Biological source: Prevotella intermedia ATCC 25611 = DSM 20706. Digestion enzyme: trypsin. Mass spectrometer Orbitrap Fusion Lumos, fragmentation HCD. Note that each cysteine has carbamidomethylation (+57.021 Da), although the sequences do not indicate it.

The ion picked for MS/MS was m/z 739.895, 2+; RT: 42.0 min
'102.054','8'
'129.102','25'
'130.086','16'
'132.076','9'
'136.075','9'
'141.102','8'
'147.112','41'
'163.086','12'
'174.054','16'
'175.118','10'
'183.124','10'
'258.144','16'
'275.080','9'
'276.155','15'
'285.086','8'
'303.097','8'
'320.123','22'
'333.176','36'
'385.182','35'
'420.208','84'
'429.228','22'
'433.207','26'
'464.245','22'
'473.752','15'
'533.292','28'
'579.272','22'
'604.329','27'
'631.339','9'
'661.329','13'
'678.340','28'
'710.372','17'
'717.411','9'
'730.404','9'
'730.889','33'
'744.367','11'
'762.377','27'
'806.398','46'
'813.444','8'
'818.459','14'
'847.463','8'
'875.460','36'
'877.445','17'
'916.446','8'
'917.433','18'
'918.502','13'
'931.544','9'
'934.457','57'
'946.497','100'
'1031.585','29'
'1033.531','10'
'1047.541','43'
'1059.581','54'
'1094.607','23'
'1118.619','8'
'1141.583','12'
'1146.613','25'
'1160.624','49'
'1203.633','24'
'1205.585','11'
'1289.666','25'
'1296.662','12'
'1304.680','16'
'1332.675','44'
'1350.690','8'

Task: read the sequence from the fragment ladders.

The 2+ precursor ion, m/z 739.895, has neutral mass 1477.775 Da.

y ladder (C-terminus first), start = water + proton (19.018):
y1 147.112: +128.094 = K
y2 276.155: +129.043 = E
y3 333.176: +57.021 = G
y4 420.208: +87.032 = S
y5 533.292: +113.084 = L/I
y6 604.329: +71.037 = A
y7 717.411: +113.082 = L/I
y8 818.459: +101.048 = T
y9 931.544: +113.085 = L/I
y10 1094.607: +163.063 = Y
y12 1296.662: +202.055 = tentatively D + S, order unknown
From the last y ion to the intact peptide (MH+): 182.12 = R with the terminal +26.02

We read the b series from the N-terminus, starting from a proton (1.007):
b1 183.124: +182.117 = R with the terminal +26.02
b3 385.182: +202.058 = tentatively A + M, or D + S, order unknown
b5 661.329: +276.147 = tentatively L/I + Y, order unknown
b6 762.377: +101.048 = T
b7 875.460: +113.083 = L/I
b8 946.497: +71.037 = A
b9 1059.581: +113.084 = L/I
b10 1146.613: +87.032 = S
b11 1203.633: +57.020 = G
b12 1332.675: +129.042 = E
What remains between the final b ion and the whole peptide (MH+, less water)? 128.10 = K

Together the steps give [+26.0157]-R[gap 202.058]YLTLALSGEK, with each open stretch written as its mass. Mass does not tell L from I, so L stands for either.

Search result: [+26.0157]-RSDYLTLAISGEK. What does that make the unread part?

202.058 Da is SD, whose residues add up to 202.059.
Peptide mass: 1477.778 Da (calculated).

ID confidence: 85%
Fragment annotation:
b8: 946.497
y4: 420.208
b9: 1059.581
b12: 1332.675
y1: 147.112
y3: 333.176
b7: 875.460
b3: 385.182
precursor-H2O 2+: 730.889
a9: 1031.585
y5: 533.292
y6: 604.329
b6: 762.377
b10: 1146.613
y1-H2O: 129.102
b11: 1203.633
y10: 1094.607
b7-H2O 2+: 429.228
y1-NH3: 130.086
a12: 1304.680
y2-H2O: 258.144
b8 2+: 473.752
y2: 276.155
y8: 818.459
a8: 918.502
b5: 661.329
y12: 1296.662
b6-H2O: 744.367
b1: 183.124
imm(Y): 136.075
y7: 717.411
y9: 931.544
imm(E): 102.054
a7: 847.463
a10: 1118.619